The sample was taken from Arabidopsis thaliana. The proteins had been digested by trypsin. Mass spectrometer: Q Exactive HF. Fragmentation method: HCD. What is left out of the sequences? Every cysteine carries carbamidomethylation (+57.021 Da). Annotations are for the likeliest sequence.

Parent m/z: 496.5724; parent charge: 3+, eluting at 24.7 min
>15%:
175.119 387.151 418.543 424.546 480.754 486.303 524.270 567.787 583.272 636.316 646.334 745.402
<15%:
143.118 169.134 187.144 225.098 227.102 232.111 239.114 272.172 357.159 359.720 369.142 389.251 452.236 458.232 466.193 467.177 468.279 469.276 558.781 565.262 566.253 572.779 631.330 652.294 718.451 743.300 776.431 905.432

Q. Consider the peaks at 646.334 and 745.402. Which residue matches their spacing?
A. The residue mass of valine (V) is 99.068, which matches the gap of 99.068.

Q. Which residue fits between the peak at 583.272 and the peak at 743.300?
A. The match is cysteine (C) with carbamidomethylation: gap 160.028, residue mass 160.031.

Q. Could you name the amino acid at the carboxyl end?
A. Arginine [R].

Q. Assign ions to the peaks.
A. 175.119 (y(1)), 389.251 (y(3)), 486.303 (y(4)), 646.334 (y(5)), 745.402 (y(6)), 905.432 (y(7)), 387.151 (b(3)), 583.272 (b(5)), 743.300 (b(6)), 469.276 (y(4)-NH3), 369.142 (b(3)-H2O), 466.193 (b(4)-H2O), 467.177 (b(4)-NH3), 565.262 (b(5)-H2O), 227.102 (int EP), 357.159 (int PVC)

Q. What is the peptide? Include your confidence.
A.
1. QEEPVCVCPTLR | almost certain